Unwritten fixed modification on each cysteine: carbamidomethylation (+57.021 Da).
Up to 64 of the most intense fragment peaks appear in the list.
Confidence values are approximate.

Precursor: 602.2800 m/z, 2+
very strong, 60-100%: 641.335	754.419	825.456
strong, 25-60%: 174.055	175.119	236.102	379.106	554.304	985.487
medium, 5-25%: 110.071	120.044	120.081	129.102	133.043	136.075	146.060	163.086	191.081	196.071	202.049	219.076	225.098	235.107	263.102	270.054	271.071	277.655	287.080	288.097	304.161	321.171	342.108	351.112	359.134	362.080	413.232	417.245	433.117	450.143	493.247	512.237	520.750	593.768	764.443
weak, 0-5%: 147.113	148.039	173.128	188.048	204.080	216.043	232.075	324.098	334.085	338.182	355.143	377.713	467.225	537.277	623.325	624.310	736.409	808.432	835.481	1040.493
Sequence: W[Dioxidation]CALSHLER
ID confidence: probable
Mods: dioxidation on W1
Molecular formula: C51H78N16O16S
Precursor error: -4.0 ppm
Explained intensity: 61%
Bond coverage: 8 of 8
Precursor neutral mass: 1202.545 Da
Order taken from the database: none
Peak identities: y1 at 175.119, y2 at 304.161, y3 at 417.245, y4 at 554.304, y4(2+) at 277.655, y5 at 641.335, y5(2+) at 321.171, y6 at 754.419, y6(2+) at 377.713, y7 at 825.456, y7(2+) at 413.232, y8 at 985.487, y8(2+) at 493.247, b2 at 379.106, b3 at 450.143, y4-NH3 at 537.277, y5-H2O at 623.325, y5-NH3 at 624.310, y6-H2O at 736.409, y7-NH3 at 808.432, a1 at 191.081, a2 at 351.112, prec-NH3(2+) at 593.768, internal CA-CO at 204.080, internal SH at 225.098, internal CA at 232.075, internal LSH at 338.182, internal SHLE at 467.225, immonium H at 110.071, immonium C(cam) at 133.043

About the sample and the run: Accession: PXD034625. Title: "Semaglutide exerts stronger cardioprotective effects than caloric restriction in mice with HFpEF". Source organism: Mus musculus. Aged female mice were fed a high-fat diet with angiotensin II infusion to model HFpEF, then treated with semaglutide, vehicle or pair feeding, and compared with chow controls. Left ventricle and plasma proteomes were measured. Recorded for this sample: material: blood plasma. Digested with trypsin. Fragmented by HCD.